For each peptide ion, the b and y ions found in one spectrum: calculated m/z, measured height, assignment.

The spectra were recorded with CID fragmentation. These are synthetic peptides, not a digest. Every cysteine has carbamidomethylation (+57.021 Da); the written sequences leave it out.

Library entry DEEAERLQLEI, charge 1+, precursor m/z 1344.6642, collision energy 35
<peaks>
(374.119,1) [b3]
(374.229,1) [y3]
(445.157,1) [b4]
(502.287,1) [y4]
(574.199,1) [b5]
(615.371,1) [y5]
(730.300,6) [b6]
(771.472,17) [y6]
(843.384,2) [b7]
(900.515,1) [y7]
(971.443,33) [b8]
(971.552,33) [y8]
(1084.527,4) [b9]
(1100.595,27) [y9]
(1213.570,27) [b10]
(1229.637,100) [y10]
</peaks>

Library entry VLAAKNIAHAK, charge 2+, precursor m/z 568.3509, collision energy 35
<peaks>
(213.160,22) [b2]
(218.150,12) [y2]
(242.168,3) [b5++]
(270.169,1) [y5++]
(284.197,21) [b3]
(299.190,1) [b6++]
(327.190,10) [y6++]
(355.209,25) [y3]
(355.234,25) [b4]
(391.238,8) [y7++]
(391.250,8) [b8++]
(426.246,25) [y4]
(426.756,25) [y8++]
(459.780,26) [b9++]
(462.275,100) [y9++]
(483.329,6) [b5]
(495.298,33) [b10++]
(518.817,36) [y10++]
(539.330,21) [y5]
(597.372,4) [b6]
(653.373,57) [y6]
(710.456,9) [b7]
(781.468,51) [y7]
(781.493,51) [b8]
(852.505,27) [y8]
(918.552,30) [b9]
(923.542,52) [y9]
(989.589,19) [b10]
(1036.626,1) [y10]
</peaks>

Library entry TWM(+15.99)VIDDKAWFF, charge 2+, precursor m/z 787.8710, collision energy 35
<peaks>
(288.134,4) [b2]
(313.155,35) [y2]
(407.200,1) [y6++]
(435.170,7) [b3]
(499.234,5) [y3]
(503.239,1) [b8++]
(521.256,1) [y8++]
(534.238,14) [b4]
(570.271,2) [y4]
(631.797,14) [b10++]
(644.308,5) [y10++]
(647.322,23) [b5]
(698.366,4) [y5]
(705.332,100) [b11++]
(737.347,2) [y11++]
(762.349,9) [b6]
(813.393,6) [y6]
(877.376,8) [b7]
(928.420,20) [y7]
(1005.471,5) [b8]
(1041.504,15) [y8]
(1076.508,17) [b9]
(1140.572,9) [y9]
(1262.587,76) [b10]
(1287.608,9) [y10]
(1409.656,4) [b11]
</peaks>